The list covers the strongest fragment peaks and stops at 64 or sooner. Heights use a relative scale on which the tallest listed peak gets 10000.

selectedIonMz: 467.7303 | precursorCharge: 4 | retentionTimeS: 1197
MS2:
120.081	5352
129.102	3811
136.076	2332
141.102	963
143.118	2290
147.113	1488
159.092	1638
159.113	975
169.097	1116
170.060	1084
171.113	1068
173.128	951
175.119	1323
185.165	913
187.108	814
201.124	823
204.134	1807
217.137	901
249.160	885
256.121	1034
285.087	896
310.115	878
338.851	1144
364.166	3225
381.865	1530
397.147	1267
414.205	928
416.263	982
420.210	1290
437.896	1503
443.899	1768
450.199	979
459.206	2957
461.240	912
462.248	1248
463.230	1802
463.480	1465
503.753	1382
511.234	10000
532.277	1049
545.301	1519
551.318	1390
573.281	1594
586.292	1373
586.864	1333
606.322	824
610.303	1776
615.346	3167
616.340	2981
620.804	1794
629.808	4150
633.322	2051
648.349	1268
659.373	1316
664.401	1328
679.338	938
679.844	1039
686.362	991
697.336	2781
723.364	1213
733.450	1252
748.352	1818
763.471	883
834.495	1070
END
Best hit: HGDSLKKEFESVFC[Carbamidomethyl]GK (prob. 0.99)
PTMs: carbamidomethylation on C14 | Elemental formula: C82H126N22O26S | Monoisotopic mass: 1866.8934 Da | Backbone bonds with an ion: 9 of 15 | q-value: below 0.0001 | Protein: Tcfl5 protein (Tcfl5, Q32NY8) | Protein positions: 443-458 | Observed mass: 1866.892 Da | Order not shown by the fragments: H1-D3, K6-E10
Peaks accounted for: y4 511.234, imm(F) 120.081, b11++ 629.808, y1-H2O 129.102, y3 364.166, y6 697.336, y2 204.134, prec-H2O++++ 463.230, b11-H2O++ 620.804, y5 610.303, y1 147.113, prec-NH3++++ 463.480, b10++ 586.292, b11+++ 420.210, b4 397.147, y11++ 679.844, y4++ 256.121, int(SL-CO) 173.128, b12++ 679.338, b3 310.115, int(SL) 201.124, y2-NH3 187.108

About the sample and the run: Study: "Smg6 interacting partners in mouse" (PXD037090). The sample under study is from Mus musculus. The study asks how the NMD endonuclease SMG6 acts in male germ cells and whether it links to the chromatoid body and the piRNA pathway. Testis lysates from adult mice were immunoprecipitated with anti-SMG6, anti-SMG7 or rabbit IgG control, and the bound proteins were identified by mass spectrometry. Digestion enzyme: trypsin. Instrument: LTQ Orbitrap Elite; fragmentation: HCD.